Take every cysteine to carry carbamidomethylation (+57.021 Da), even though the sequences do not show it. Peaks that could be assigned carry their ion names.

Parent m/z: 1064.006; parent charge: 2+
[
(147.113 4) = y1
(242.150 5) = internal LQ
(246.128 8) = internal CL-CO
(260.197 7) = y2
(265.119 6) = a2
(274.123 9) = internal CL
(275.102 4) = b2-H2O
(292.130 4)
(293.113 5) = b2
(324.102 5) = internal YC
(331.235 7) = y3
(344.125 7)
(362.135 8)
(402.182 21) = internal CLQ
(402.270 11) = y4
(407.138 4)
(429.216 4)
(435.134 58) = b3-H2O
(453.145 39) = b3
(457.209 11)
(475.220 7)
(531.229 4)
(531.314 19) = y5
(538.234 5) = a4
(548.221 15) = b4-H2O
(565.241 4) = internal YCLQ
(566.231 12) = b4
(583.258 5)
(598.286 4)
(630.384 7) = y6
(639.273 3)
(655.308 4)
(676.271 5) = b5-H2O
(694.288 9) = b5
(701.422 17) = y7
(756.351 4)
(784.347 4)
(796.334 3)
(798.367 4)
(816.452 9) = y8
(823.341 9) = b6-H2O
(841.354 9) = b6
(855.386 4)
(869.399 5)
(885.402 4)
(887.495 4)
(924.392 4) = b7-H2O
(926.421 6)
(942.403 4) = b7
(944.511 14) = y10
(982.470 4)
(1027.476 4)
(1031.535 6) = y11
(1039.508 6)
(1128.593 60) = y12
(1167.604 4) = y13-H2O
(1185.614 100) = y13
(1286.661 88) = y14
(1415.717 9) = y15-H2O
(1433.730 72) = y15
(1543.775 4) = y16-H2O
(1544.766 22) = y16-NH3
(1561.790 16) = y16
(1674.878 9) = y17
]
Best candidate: EYCLQFTGPSGADAVEAALK, probability 99%
Share of listed intensity explained: 86% | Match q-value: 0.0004 | Residues the ladder does not order: E1-Y2, G11-A12

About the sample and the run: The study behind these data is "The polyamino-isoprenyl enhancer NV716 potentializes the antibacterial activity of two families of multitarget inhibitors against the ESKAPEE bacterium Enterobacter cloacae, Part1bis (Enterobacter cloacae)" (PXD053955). The sample derives from Enterobacter cloacae. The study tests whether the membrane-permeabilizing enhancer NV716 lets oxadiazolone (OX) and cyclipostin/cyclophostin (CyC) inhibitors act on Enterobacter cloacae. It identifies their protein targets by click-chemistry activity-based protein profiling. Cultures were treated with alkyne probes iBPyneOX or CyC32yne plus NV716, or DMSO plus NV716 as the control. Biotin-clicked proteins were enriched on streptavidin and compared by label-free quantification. Recorded for this sample: strain: ATCC 23355; material: cell lysate; extract: streptavidin enrichment of click-labelled proteins. The peptides come from proteins digested with trypsin. Note that the instrument was Q Exactive Plus. Note that fragments of known charge are reported as if singly charged.